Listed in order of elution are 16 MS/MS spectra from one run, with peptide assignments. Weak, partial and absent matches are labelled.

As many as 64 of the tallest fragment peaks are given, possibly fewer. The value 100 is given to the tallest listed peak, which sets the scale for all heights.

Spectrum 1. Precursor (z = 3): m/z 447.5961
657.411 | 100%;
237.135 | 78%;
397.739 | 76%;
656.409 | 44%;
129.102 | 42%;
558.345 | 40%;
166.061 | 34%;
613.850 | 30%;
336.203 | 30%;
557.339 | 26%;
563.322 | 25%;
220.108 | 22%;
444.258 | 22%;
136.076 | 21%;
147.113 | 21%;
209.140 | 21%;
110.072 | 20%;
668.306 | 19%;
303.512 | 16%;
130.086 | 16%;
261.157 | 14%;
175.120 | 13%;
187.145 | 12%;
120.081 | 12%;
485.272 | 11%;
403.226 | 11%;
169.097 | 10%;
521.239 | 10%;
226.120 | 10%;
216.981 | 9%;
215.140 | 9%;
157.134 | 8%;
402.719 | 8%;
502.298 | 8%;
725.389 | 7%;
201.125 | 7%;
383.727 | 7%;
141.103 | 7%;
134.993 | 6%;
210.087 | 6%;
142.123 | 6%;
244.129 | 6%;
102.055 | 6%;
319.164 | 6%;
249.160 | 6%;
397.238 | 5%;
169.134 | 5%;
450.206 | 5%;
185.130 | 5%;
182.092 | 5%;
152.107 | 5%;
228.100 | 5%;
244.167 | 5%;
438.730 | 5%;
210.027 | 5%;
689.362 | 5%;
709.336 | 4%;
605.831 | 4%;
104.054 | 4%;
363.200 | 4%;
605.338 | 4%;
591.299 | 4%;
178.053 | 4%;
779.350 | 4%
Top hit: LTERPQIVAANK at M+1 (0.99)
Bond coverage: 7 of 11 | Order taken from the database: E3-Q6
Peaks accounted for: 102.06 E immonium | 129.10 y1-H2O | 130.09 y1-NH3 | 147.11 y1 | 187.15 a2 | 215.14 b2 | 244.13 y2-NH3 | 261.16 y2 | 363.20 b6^2 | 403.23 y4 | 485.27 y5-NH3 | 502.30 y5 | 563.32 y10^2 | 605.34 y11-NH3^2 | 613.85 y11^2 | 725.39 b6

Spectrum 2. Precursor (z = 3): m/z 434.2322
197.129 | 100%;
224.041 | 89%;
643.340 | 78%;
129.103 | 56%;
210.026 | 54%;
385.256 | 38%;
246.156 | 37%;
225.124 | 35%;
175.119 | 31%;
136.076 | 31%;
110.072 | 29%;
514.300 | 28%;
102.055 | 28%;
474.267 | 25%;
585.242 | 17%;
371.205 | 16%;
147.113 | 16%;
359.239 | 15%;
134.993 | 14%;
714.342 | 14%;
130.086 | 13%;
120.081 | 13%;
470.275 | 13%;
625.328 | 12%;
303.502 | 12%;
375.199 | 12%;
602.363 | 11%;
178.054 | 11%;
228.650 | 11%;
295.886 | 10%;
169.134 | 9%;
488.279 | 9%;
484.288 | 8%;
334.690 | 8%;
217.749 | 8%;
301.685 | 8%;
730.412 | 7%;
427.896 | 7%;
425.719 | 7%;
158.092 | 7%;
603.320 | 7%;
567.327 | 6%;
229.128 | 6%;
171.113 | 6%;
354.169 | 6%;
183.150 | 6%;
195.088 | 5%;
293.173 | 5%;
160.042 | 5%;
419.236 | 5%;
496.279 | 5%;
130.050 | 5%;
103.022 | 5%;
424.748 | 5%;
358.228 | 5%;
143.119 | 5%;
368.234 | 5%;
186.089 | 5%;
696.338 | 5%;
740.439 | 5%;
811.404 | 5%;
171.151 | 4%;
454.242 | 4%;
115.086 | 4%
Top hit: HGQFDLKVEAR at M+1 (0.99)
Bond coverage: 7 of 10 | Order taken from the database: H1-G2, Q3-D5
Peaks accounted for: 102.06 E immonium | 110.07 H immonium | 120.08 F immonium | 158.09 y1-NH3 | 175.12 y1 | 195.09 b2 | 229.13 y2-NH3 | 246.16 y2 | 293.17 y5-NH3^2 | 301.69 y5^2 | 358.23 y6^2 | 375.20 y3 | 427.90 precursor-H2O^3 | 454.24 b8-H2O^2 | 474.27 y4 | 585.24 b5 | 602.36 y5

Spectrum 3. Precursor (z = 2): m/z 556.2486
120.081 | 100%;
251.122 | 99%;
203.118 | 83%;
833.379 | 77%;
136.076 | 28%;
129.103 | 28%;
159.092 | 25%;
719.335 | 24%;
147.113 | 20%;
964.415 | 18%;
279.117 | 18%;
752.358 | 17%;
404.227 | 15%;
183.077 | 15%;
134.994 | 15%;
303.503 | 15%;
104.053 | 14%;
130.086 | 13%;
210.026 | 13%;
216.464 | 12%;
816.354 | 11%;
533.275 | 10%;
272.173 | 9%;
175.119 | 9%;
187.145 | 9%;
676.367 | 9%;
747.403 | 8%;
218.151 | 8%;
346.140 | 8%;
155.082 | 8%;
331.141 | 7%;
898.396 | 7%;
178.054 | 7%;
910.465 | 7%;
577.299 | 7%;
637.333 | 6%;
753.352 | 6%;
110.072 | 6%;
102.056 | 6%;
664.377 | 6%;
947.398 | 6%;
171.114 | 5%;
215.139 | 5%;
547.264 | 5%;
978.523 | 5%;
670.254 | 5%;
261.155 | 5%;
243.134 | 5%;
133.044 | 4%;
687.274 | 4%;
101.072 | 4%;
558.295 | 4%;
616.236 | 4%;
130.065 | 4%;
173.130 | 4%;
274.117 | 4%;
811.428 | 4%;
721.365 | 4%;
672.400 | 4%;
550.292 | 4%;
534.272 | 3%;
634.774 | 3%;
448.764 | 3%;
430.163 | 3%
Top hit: not identified

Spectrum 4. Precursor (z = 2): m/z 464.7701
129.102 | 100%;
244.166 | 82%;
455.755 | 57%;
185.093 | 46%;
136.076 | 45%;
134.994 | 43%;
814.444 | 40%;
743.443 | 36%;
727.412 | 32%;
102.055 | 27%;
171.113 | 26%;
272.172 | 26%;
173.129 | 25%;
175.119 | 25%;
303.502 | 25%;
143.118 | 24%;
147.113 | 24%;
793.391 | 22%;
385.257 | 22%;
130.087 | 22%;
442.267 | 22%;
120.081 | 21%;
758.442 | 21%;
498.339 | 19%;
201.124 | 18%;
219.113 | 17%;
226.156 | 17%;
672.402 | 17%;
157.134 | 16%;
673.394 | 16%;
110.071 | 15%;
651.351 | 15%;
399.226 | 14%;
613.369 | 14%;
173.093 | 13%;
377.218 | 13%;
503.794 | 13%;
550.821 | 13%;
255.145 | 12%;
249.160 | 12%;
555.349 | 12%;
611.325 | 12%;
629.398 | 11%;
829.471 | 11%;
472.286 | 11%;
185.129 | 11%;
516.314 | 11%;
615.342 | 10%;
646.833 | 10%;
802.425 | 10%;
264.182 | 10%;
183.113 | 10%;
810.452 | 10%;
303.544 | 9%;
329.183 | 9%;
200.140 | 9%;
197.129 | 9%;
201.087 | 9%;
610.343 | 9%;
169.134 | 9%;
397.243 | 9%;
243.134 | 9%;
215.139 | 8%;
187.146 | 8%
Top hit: LSNDLLPR at M+1 (0.99)
Bond coverage: 7 of 7 | Order taken from the database: none
Peaks accounted for: 173.13 a2 | 175.12 y1 | 183.11 b2-H2O | 201.12 b2 | 255.15 y2-NH3 | 272.17 y2 | 385.26 y3 | 455.76 precursor-NH3^2 | 498.34 y4 | 613.37 y5 | 727.41 y6 | 814.44 y7

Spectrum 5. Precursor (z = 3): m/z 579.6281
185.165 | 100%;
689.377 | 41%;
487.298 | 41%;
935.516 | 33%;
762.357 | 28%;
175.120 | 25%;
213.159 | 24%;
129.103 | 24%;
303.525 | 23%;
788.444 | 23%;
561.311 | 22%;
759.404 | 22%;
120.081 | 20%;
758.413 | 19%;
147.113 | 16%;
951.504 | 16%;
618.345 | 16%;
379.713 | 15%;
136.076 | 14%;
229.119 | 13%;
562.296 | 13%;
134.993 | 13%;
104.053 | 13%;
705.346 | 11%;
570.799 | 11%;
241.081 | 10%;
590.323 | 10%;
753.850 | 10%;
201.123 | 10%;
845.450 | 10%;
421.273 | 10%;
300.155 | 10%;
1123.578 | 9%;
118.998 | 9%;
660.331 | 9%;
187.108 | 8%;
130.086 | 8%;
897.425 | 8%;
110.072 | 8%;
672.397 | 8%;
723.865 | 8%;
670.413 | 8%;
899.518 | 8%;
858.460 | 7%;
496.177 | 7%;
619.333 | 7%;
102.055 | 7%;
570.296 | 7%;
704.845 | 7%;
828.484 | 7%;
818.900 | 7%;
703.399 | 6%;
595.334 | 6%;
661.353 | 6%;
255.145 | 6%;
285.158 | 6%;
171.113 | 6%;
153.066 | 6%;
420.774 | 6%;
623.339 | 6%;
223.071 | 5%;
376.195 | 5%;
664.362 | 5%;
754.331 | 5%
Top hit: VIDGNNGMFVAMPSKR at M+1 (0.99)
Bond coverage: 10 of 15 | Order taken from the database: G4-N6, G7-M8, P13-K15
Peaks accounted for: 104.05 M immonium | 120.08 F immonium | 171.11 VA internal | 175.12 y1 | 185.17 a2 | 201.12 ID-CO internal | 213.16 b2 | 229.12 ID internal | 487.30 y4 | 562.30 y10^2 | 618.35 y5 | 689.38 y6 | 704.85 y13^2 | 705.35 y13^2 13C | 753.85 y14-NH3^2 | 762.36 y14^2 | 788.44 y7 | 818.90 y15^2 | 935.52 y8 | 1123.58 y10

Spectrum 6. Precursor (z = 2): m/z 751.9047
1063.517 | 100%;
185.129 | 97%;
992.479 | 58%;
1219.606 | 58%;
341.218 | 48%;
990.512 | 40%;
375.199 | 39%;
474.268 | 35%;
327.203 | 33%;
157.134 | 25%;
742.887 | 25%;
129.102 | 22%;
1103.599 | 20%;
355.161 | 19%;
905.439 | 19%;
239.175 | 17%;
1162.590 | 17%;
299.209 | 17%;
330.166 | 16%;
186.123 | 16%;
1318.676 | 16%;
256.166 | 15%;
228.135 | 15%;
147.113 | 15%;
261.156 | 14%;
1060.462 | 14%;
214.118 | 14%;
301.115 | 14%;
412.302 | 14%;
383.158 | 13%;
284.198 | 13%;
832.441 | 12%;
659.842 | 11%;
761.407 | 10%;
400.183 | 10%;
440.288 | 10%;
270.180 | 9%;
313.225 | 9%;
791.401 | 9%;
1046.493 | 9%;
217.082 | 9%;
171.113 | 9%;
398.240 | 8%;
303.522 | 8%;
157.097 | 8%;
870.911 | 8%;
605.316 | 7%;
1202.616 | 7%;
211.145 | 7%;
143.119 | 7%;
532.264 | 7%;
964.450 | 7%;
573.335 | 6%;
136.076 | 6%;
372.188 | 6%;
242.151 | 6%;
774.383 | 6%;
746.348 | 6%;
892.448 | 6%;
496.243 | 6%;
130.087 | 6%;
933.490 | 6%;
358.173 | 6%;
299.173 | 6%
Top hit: IAVGVASNW(diox)VVNNK (0.90)
Error: +4.0 ppm | Bond coverage: 11 of 13 | Order taken from the database: I1-A2, S7-N8
Peaks accounted for: 129.10 y1-H2O | 130.09 y1-NH3 | 143.12 AV-CO internal | 147.11 y1 | 157.10 VG internal | 157.13 a2 | 171.11 AV internal | 185.13 b2 | 186.12 VN-CO internal | 214.12 VN internal | 228.14 AVG internal | 256.17 VGV internal | 261.16 y2 | 284.20 b3 | 313.23 a4 | 327.20 AVGV internal | 341.22 b4 | 358.17 y3-NH3 | 372.19 VASN internal | 375.20 y3 | 440.29 b5 | 474.27 y4 | 532.26 y9^2 | 573.34 y5 | 659.84 y12^2 | 774.38 y6-NH3 | 791.40 y6 | 992.48 y8 | 1046.49 y9-NH3 | 1063.52 y9 | 1162.59 y10 | 1219.61 y11 | 1318.68 y12

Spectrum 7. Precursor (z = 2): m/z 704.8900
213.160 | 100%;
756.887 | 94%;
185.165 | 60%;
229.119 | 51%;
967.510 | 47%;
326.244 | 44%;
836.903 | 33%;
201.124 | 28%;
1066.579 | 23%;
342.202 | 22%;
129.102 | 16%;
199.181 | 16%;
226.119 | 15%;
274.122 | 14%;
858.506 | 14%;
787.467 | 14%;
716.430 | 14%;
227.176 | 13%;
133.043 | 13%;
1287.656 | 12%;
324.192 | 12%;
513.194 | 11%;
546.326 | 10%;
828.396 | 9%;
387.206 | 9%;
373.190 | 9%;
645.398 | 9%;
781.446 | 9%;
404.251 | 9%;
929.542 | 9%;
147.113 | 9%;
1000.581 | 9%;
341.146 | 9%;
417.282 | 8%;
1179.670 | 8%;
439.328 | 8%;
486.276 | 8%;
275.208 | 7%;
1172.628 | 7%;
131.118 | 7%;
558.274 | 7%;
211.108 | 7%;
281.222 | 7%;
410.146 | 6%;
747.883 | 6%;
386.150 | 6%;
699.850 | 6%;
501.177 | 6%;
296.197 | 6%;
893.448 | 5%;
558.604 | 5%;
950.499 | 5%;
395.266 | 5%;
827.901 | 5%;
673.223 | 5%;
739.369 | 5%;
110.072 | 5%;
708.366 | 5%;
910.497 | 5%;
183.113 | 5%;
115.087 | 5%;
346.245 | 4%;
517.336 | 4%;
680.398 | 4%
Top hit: EVIVGETYLGTVK at M+1 (0.99)
Bond coverage: 9 of 12 | Order taken from the database: E1-V2, G10-V12
Peaks accounted for: 129.10 y1-H2O | 147.11 y1 | 201.12 a2 | 211.11 b2-H2O | 229.12 b2 | 324.19 b3-H2O | 342.20 b3 | 404.25 y4 | 517.34 y5 | 680.40 y6 | 781.45 y7 | 910.50 y8 | 967.51 y9 | 1066.58 y10 | 1179.67 y11

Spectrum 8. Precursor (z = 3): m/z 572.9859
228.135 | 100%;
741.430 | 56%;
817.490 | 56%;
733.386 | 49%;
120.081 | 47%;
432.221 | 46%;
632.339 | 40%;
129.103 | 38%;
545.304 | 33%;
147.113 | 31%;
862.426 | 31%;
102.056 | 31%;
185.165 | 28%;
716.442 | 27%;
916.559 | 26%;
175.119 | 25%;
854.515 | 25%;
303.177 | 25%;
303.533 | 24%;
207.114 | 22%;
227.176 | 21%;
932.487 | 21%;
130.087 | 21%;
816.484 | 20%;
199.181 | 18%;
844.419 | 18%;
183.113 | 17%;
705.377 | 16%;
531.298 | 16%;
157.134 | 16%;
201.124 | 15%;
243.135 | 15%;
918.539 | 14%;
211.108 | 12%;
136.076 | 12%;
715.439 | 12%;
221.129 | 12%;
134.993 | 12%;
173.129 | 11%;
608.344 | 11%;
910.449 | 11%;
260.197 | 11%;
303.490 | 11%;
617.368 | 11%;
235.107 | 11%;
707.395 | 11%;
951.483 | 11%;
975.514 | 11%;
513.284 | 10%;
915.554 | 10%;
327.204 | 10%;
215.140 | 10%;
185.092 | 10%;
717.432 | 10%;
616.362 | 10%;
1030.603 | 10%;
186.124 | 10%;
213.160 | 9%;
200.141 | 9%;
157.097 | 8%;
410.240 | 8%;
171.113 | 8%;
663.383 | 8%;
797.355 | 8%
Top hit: KAIMSPLLETSIEGAR at M+1 (0.99)
Bond coverage: 10 of 15 | Order taken from the database: K1-A2, I3-S5, P6-L7, G14-A15
Peaks accounted for: 102.06 E immonium | 175.12 y1 | 183.11 b2-NH3 | 200.14 b2 | 303.18 y3 | 432.22 y4 | 513.28 b5-H2O | 531.30 b5 | 545.30 y5 | 632.34 y6 | 707.40 b13^2 | 733.39 y7 | 741.43 b7 | 844.42 y8-H2O | 854.52 b8 | 862.43 y8 | 975.51 y9

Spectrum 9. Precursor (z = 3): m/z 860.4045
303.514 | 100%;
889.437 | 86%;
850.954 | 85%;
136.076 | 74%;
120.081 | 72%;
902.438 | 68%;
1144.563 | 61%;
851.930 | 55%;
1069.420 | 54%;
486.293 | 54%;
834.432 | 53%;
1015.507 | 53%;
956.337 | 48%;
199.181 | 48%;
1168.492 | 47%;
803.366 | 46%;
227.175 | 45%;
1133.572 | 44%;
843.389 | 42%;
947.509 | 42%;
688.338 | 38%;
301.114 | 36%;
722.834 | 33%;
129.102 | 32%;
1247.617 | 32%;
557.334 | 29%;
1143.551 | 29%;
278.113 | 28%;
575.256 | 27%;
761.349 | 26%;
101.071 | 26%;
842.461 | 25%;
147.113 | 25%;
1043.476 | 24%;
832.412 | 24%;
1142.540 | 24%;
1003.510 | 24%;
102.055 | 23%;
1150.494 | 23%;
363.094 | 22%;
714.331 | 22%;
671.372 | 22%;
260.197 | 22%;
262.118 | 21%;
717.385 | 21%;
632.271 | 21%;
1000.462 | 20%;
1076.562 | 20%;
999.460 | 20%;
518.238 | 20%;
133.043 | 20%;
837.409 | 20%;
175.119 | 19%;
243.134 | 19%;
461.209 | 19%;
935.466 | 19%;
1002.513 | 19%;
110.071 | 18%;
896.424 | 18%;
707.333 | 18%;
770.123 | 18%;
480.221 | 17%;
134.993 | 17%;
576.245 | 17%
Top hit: EAEDHDC(cam)VIVYNGELYNAPELK at M+1 (0.98)
Bond coverage: 13 of 21 | Order taken from the database: E1-V8, P19-E20
Peaks accounted for: 102.06 a1 | 110.07 H immonium | 129.10 y1-H2O | 133.04 C(cam) immonium | 136.08 Y immonium | 147.11 y1 | 260.20 y2 | 301.11 NGE internal | 486.29 y4 | 557.33 y5 | 671.37 y6 | 834.43 y7 | 947.51 y8 | 956.34 b8 | 1069.42 b9 | 1076.56 y9 | 1133.57 y10 | 1150.49 b10-H2O | 1168.49 b10 | 1247.62 y11

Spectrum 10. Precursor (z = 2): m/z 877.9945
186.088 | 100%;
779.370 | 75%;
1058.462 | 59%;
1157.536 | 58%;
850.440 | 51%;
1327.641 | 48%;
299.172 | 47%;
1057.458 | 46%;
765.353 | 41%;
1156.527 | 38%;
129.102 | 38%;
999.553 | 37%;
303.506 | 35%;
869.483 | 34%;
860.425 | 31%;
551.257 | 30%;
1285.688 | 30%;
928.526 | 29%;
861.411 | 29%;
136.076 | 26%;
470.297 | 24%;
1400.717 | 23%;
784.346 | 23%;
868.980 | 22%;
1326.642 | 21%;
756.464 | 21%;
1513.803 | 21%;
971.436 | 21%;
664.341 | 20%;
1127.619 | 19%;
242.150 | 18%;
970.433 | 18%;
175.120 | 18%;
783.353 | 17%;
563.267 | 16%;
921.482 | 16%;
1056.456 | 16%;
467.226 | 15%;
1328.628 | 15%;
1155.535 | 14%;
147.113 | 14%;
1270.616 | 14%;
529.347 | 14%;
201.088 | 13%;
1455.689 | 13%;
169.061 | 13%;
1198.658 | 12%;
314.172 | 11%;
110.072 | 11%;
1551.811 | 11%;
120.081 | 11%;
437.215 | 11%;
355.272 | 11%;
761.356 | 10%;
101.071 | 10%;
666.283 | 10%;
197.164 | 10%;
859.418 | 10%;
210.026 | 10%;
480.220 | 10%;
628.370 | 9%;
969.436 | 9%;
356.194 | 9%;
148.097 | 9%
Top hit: unidentified

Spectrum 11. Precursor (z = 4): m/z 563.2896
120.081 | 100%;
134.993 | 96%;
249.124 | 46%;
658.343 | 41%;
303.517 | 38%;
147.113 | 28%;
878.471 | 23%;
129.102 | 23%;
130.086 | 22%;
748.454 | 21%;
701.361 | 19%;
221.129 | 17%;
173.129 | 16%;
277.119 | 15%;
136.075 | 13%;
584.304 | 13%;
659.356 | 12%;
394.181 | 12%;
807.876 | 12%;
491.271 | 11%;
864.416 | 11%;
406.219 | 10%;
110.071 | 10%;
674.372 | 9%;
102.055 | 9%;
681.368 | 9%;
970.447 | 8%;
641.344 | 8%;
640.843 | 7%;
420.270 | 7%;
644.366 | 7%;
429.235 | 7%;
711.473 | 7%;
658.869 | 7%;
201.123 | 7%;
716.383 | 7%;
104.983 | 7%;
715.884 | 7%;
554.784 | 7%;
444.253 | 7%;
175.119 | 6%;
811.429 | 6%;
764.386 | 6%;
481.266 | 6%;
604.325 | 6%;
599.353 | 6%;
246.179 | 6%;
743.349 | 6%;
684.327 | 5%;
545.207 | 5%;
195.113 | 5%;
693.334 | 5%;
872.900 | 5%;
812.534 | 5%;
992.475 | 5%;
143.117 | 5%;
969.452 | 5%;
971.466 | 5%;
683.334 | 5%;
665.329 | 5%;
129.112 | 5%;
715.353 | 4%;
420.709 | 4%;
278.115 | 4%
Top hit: FEYRFPELGEGLHEGEIVK at M+1 (0.99)
Bond coverage: 11 of 18 | Order taken from the database: Y3-F5, G9-E10, G11-L12, E14-I17
Peaks accounted for: 102.06 E immonium | 110.07 H immonium | 120.08 F immonium | 129.10 y1-H2O | 129.11 R immonium | 130.09 y1-NH3 | 136.08 Y immonium | 147.11 y1 | 246.18 y2 | 249.12 a2 | 277.12 b2 | 406.22 y7^2 | 420.71 b6^2 | 491.27 y9^2 | 584.30 y11^2 | 640.84 y12^2 | 641.34 y12^2 13C | 658.34 y17^3 | 674.37 y6 | 701.36 y18^3 | 715.35 a5 | 743.35 b5 | 811.43 y7 | 872.90 b15-NH3^2 | 969.45 b7 | 970.45 b7 13C

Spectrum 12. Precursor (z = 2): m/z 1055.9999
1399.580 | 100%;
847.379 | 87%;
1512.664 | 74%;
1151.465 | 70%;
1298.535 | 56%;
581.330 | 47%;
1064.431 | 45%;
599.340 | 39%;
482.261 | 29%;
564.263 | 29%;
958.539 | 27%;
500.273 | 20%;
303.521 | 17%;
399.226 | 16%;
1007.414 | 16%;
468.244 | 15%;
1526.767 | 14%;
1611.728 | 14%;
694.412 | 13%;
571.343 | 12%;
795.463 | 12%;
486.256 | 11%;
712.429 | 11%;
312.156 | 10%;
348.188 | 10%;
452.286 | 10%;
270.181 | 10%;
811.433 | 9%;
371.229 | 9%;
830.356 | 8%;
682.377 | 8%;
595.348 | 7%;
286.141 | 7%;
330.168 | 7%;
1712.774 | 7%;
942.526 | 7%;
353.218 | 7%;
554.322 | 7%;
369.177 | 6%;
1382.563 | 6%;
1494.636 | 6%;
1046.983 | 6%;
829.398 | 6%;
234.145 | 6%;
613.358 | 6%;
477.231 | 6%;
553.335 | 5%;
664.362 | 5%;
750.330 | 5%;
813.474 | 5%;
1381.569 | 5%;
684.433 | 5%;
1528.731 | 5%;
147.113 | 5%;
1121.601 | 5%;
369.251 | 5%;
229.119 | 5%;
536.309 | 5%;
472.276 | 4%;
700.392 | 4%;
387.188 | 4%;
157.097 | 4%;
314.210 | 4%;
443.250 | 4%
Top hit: no peptide assigned

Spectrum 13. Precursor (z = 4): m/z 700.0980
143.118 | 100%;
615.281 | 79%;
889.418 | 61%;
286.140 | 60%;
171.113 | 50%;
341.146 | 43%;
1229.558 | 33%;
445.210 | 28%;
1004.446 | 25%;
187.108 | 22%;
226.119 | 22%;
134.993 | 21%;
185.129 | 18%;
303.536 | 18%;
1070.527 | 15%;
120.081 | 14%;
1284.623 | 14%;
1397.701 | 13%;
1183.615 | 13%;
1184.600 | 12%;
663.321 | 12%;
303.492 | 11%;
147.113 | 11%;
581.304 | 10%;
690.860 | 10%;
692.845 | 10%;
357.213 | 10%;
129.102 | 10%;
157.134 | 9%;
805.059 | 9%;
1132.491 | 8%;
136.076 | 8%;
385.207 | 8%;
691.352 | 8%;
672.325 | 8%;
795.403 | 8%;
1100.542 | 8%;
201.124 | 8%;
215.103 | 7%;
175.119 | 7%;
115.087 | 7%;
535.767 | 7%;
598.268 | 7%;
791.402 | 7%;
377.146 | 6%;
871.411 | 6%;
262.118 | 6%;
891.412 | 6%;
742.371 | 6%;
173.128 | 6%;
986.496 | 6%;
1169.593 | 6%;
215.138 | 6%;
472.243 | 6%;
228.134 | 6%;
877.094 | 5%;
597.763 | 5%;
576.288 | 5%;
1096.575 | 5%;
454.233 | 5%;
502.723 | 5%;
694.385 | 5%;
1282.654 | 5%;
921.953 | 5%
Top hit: GLDVSGVTHVINFDLPQDPESYTHR at M+1 (0.85)
Bond coverage: 11 of 24 | Order taken from the database: G1-L2, G6-L15, P19-E20, Y22-H24
Peaks accounted for: 120.08 F immonium | 136.08 Y immonium | 143.12 a2 | 171.11 b2 | 173.13 VT-CO internal | 175.12 y1 | 187.11 VS internal | 201.12 VT internal | 215.10 DV internal | 226.12 PQ internal | 228.13 IN internal | 262.12 NF internal | 286.14 b3 | 341.15 PQD internal | 357.21 a4 | 377.15 NFD internal | 385.21 b4 | 445.21 y7^2 | 454.23 b5-H2O | 472.24 b5 | 502.72 y8^2 | 576.29 y4 | 615.28 y10^2 | 663.32 y5 | 871.41 y7-H2O | 889.42 y7 | 1004.45 y8 | 1132.49 y9 | 1229.56 y10

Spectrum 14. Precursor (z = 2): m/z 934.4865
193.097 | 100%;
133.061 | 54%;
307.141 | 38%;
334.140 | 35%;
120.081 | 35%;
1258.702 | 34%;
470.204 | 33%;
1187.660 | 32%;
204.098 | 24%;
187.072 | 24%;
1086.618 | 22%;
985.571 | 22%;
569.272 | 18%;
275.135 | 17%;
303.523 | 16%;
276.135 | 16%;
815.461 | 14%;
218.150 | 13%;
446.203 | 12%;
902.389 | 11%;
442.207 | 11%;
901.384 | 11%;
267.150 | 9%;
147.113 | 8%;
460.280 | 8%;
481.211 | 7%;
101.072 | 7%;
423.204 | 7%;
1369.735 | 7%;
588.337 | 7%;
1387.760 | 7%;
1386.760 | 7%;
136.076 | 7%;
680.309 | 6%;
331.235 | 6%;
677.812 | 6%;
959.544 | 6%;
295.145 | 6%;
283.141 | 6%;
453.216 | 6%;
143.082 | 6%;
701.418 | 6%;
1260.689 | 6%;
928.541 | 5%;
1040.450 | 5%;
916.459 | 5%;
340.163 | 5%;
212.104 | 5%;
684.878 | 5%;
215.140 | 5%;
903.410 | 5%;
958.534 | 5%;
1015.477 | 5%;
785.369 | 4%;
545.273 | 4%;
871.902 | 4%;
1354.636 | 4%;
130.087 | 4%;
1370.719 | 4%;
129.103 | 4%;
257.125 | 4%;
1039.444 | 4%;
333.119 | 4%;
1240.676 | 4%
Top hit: GEFFQATTGLNLQEIAK at M+1 (0.99)
Bond coverage: 15 of 16 | Order taken from the database: G1-E2
Peaks accounted for: 101.07 Q immonium | 120.08 F immonium | 129.10 y1-H2O | 130.09 y1-NH3 | 147.11 y1 | 187.07 b2 | 218.15 y2 | 331.24 y3 | 334.14 b3 | 423.20 FFQ internal | 453.22 a4 | 460.28 y4 | 481.21 b4 | 588.34 y5 | 680.31 b6 | 684.88 y13-H2O^2 | 701.42 y6 | 815.46 y7 | 928.54 y8 | 985.57 y9 | 1086.62 y10 | 1187.66 y11 | 1240.68 y12-H2O | 1258.70 y12 | 1369.74 y13-NH3 | 1386.76 y13 | 1387.76 y13 13C

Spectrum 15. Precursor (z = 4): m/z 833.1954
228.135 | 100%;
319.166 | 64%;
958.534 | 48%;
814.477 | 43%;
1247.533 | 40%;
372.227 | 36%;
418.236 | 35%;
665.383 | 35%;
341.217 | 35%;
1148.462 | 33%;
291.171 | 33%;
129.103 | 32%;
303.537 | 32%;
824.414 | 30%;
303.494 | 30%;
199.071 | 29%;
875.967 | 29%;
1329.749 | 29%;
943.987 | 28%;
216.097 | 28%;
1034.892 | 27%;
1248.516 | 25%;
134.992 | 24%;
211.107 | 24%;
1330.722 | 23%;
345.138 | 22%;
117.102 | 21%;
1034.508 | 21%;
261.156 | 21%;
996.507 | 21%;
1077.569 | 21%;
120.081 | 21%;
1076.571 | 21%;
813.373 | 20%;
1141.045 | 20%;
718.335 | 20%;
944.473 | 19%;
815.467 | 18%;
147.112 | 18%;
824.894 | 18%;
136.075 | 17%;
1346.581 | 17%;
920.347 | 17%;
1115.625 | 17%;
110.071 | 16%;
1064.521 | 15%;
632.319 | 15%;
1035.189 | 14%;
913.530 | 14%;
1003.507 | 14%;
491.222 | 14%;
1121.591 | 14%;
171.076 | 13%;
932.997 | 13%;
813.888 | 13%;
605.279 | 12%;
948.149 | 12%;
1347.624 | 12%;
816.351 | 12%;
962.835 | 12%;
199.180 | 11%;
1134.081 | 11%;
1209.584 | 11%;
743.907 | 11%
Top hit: VQLFLSQPLHVAEAFNGM(ox)PGVYVPVKDTVR at M+2 (0.35) / VQLFLSQPLHVAEAFN(deam)GM(ox)PGVYVPVKDTVR at M+1 (0.20)
Peaks accounted for under the best match: 110.07 H immonium | 120.08 F immonium | 136.08 Y immonium | 211.11 b2-NH3 | 228.14 b2 | 341.22 b3 | 665.38 y12^2 | 814.48 y7 | 824.41 y15^2 | 913.53 b8 | 996.51 y27^3 | 1329.75 y12

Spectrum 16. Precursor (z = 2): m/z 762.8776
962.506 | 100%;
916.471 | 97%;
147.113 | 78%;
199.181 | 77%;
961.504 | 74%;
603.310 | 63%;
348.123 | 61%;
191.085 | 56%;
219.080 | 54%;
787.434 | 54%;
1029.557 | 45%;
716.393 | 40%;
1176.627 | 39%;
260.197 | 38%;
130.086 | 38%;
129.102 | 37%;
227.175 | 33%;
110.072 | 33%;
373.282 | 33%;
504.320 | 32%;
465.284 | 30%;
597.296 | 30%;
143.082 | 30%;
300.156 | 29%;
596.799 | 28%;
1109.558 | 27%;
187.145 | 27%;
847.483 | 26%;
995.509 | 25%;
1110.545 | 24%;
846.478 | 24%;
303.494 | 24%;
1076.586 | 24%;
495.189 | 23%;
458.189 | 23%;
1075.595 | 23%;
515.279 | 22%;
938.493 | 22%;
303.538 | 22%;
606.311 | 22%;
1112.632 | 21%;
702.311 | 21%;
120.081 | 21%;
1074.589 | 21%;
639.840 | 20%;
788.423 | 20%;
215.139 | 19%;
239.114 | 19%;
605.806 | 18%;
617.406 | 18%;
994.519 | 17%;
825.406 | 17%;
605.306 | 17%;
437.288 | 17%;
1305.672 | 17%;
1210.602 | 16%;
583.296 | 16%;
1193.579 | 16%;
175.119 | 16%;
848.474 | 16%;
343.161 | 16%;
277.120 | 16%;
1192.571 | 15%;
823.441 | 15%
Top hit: SMEFIEALGEIER at M+1 (0.99)
Bond coverage: 8 of 12 | Order taken from the database: S1-M2, G9-E12
Peaks accounted for: 120.08 F immonium | 175.12 y1 | 191.09 a2 | 219.08 b2 | 300.16 LGE internal | 348.12 b3 | 495.19 b4 | 515.28 y9^2 | 603.31 y5 | 716.39 y6 | 787.43 y7 | 916.47 y8 | 1029.56 y9 | 1176.63 y10 | 1305.67 y11

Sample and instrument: The analysed material came from Cohnella sp. A xanthan-degrading Cohnella sp. isolate from spoiled food thickener was grown on LB, glucose mineral medium or xanthan mineral medium. Culture supernatant secretomes (three biological replicates per medium) were compared by label-free proteomics to find xanthan-induced enzymes, leading to the xanthanase CspXan9 and its novel CBM66 xanthan-binding module. Culture supernatants in LDS buffer, short NuPAGE run, in-gel trypsin digestion; nanoLC C18 110 min gradient on Q Exactive HF-X, positive DDA HCD; MaxQuant LFQ. Protein cleavage by trypsin. These are HCD spectra.